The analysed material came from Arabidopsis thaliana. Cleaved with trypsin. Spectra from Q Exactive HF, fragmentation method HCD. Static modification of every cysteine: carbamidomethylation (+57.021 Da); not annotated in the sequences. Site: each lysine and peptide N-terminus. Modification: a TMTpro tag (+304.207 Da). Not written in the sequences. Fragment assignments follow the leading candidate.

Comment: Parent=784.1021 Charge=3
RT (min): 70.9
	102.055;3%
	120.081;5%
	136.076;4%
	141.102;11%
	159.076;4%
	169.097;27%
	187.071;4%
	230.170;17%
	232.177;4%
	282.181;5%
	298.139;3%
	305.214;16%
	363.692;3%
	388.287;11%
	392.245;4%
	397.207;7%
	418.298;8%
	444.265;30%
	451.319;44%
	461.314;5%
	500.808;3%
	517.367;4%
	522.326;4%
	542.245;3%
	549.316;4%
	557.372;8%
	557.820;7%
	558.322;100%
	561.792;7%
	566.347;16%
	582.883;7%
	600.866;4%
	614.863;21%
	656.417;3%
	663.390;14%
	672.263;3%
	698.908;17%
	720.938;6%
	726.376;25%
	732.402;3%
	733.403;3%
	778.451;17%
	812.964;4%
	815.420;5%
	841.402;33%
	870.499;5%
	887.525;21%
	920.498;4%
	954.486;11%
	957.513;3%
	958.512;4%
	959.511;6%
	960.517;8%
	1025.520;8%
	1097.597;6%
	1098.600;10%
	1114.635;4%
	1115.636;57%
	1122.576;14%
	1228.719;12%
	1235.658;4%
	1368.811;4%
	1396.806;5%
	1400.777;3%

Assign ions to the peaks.
558.322 → b7^2+
1115.636 → b7
451.319 → y1
841.402 → y4
444.265 → b5^2+
169.097 → int. PA
726.376 → y3
887.525 → b5
614.863 → b8^2+
698.908 → b10^2+
305.214 → tag ion
566.347 → y2
663.390 → b9^2+
1122.576 → y7
1228.719 → b8
954.486 → y5
141.102 → int. PA-28
1098.600 → b7-17
557.372 → b2-17
1025.520 → y6
561.792 → y7^2+
397.207 → int. DLPA
282.181 → int. LPA
1396.806 → b10
461.314 → b1
870.499 → b5-17
1368.811 → a10
1235.658 → y8
549.316 → y2-17
812.964 → b12^2+
542.245 → int. PTDID
363.692 → y3^2+
672.263 → int. PAIDCD
500.808 → b6^2+

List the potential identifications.
RIPTDIDLPAIDCDK 99%

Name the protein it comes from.
Protein transport protein SEC24 B (SEC24B, Q9M291), residues 775 to 789 (other genes whose proteins hold it: 8).